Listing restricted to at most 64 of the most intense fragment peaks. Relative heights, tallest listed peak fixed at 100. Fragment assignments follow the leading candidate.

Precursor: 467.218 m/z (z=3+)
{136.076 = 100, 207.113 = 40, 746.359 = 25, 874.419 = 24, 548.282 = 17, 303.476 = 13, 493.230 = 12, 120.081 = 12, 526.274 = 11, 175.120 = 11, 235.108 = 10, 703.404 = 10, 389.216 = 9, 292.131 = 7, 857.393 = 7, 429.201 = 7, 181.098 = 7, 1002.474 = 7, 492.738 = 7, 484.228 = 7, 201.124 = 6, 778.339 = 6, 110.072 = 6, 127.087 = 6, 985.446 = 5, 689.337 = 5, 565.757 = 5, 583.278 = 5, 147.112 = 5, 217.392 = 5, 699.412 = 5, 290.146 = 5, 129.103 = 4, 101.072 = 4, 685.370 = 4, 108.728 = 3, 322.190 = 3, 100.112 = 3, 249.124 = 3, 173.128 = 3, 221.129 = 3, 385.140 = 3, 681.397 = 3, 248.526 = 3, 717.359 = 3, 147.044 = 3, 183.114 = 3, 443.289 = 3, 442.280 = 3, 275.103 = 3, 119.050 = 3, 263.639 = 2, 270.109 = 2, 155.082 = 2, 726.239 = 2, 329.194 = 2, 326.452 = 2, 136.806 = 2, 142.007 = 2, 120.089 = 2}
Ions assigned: 175.120: y1, 290.146: y2, 389.216: y3, 526.274: y4, 263.639: y4^2, 689.337: y5, 746.359: y6, 874.419: y7, 1002.474: y8, 583.278: y9^2, 235.108: b2, 857.393: y7-NH3, 429.201: y7-NH3^2, 985.446: y8-NH3, 492.738: y8-H2O^2, 493.230: y8-NH3^2, 207.113: a2, 292.131: int YQ, 101.072: Imm-Q, 110.072: Imm-H, 136.076: Imm-Y
Top hit: YAYQQGYHVDR
Conf.: 99%
Modified residues: none
Monoisotopic mass: 1398.6317 Da
Intensity explained: 64%
Bond coverage: 9 of 10
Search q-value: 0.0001
Protein match: Isoleucine--tRNA ligase, cytoplasmic (IleRS, Q8MSW0)
Location: 79-89
Organism: Drosophila melanogaster
Order taken from the database: Y1-A2

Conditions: Material from Drosophila melanogaster was analysed. Sample details: material: cultured cells; medium: Schneider's Drosophila medium; time: 48 h. enzyme=trypsin. Spectra from Q Exactive HF, fragmentation method HCD.